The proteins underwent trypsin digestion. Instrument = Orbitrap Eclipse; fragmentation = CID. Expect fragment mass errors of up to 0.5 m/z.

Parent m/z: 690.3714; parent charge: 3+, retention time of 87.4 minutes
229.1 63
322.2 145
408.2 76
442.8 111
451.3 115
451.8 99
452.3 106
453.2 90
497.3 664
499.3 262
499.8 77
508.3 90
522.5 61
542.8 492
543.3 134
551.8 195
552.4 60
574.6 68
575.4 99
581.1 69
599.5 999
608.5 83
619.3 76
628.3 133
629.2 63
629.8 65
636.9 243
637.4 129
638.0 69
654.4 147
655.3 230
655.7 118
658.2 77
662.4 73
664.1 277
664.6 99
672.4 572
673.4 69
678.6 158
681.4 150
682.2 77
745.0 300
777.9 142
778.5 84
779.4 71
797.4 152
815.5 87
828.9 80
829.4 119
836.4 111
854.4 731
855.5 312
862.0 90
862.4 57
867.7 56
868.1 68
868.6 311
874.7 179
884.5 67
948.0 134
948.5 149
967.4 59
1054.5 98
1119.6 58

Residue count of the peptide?
Number of residues: 17.

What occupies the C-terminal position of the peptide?
Arginine, R.

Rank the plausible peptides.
{"[TMTpro]-SGAPVVSLSLGDTC[Carbamidomethyl]VFR": "confident"}

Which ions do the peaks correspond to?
{"y2": 322.2, "b8-H2O++": 499.3, "b8++": 508.3, "b9-H2O++": 542.8, "b9++": 551.8, "y10-H2O++": 575.4, "y4": 581.1, "b10-H2O++ or b4-H2O": 599.5, "b10++": 608.5, "b11++": 636.9, "b13++": 745.0, "y6": 797.4, "b6": 815.5, "y7-H2O": 836.4, "y7": 854.4, "y7 isotope": 855.5, "b15++": 874.7, "b7-H2O": 884.5, "b16++": 948.5, "y8": 967.4, "y9": 1054.5}

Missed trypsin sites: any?
The peptide contains none.

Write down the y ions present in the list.
y2, y4, y6, y7, y8 and y9.

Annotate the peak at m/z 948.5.
m/z 948.5 is identified as b16++, representing the first 16 residues (SGAPVVSLSLGDTCVF), charge 2+.

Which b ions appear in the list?
b6, b8, b9, b10, b11, b13, b15 and b16.